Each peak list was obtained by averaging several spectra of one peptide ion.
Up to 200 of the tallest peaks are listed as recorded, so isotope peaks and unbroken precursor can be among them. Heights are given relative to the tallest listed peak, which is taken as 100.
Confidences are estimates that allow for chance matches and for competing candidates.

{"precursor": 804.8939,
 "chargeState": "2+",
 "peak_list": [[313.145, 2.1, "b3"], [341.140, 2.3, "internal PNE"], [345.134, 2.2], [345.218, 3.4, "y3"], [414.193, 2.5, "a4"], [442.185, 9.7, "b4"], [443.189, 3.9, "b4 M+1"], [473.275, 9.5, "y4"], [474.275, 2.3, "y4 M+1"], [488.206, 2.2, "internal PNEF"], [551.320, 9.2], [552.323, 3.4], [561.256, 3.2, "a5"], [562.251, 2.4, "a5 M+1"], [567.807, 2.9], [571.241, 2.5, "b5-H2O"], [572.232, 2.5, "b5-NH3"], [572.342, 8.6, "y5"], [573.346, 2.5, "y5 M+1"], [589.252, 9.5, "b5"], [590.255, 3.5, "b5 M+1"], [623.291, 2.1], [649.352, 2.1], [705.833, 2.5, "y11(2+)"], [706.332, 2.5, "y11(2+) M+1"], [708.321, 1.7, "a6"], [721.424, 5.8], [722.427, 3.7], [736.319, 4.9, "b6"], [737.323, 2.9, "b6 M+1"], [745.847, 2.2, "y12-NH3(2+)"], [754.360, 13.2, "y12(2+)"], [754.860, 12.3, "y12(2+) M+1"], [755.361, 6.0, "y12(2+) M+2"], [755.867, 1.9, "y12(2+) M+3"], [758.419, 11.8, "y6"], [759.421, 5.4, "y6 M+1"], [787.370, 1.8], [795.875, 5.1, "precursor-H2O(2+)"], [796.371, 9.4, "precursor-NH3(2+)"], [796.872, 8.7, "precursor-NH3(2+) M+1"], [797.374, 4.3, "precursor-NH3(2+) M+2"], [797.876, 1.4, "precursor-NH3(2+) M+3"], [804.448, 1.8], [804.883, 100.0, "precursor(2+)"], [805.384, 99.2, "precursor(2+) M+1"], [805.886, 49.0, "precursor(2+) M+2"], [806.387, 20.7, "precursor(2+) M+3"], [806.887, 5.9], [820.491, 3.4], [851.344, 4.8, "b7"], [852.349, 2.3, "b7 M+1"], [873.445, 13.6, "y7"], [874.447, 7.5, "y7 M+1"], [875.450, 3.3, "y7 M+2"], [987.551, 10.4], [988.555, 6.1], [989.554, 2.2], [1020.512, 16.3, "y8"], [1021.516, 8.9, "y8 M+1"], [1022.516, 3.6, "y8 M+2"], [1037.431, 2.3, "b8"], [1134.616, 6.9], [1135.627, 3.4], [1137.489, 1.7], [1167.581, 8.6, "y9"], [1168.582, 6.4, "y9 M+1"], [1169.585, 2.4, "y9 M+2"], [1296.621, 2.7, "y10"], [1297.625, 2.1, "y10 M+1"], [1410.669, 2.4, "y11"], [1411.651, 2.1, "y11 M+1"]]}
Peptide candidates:
- TPNEFFDWVQIGR (confidence 99%)
Mods: none
Formula: C75H105N19O21
Cleavages seen: 10 of 12
Residues whose order the peaks leave open: I11-R13

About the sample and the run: The material is from Zea mays. Which fragmentation method? CID.